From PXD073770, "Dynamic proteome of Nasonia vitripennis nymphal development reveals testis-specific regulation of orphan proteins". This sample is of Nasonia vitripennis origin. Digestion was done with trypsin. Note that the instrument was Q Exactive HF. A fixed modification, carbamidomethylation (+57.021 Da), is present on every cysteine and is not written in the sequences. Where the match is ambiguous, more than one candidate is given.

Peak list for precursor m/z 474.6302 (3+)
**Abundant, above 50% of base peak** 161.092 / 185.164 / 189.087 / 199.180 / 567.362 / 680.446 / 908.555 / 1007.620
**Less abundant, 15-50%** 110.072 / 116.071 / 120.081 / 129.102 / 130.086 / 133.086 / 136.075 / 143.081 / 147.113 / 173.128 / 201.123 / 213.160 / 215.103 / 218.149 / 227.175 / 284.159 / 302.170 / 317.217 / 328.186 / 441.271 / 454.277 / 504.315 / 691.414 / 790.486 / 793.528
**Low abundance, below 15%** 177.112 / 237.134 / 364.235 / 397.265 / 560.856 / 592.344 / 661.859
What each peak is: 147.113: y1, 218.149: y2, 317.217: y3, 454.277: y4, 567.362: y5, 680.446: y6, 793.528: y7, 397.265: y7²⁺, 908.555: y8, 1007.620: y9, 504.315: y9²⁺, 560.856: y10²⁺, 189.087: b2, 302.170: b3, 129.102: y1-H2O, 130.086: y1-NH3, 201.123: y2-NH3, 284.159: b3-H2O, 161.092: a2, 185.164: int. IV-CO, 199.180: int. II-CO, 213.160: int. IV, 215.103: int. VD, 227.175: int. II, 237.134: int. HV, 328.186: int. IVD, 364.235: int. LLH, 441.271: int. IIVD, 110.072: imm. H
Assignment: TSIIVDILLHVAK
Reliability: 0.99
Alternative assignments: none found
Calculated mass: 1420.8654 Da
Precursor error: +2.4 ppm
Intensity explained: 81%
Backbone bonds with an ion: 11 of 12
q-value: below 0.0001
From protein: Exosome RNA helicase MTR4 (100116475, A0A7M7G698)
Measured neutral mass: 1420.869 Da
Stretches of unproven order: T1-S2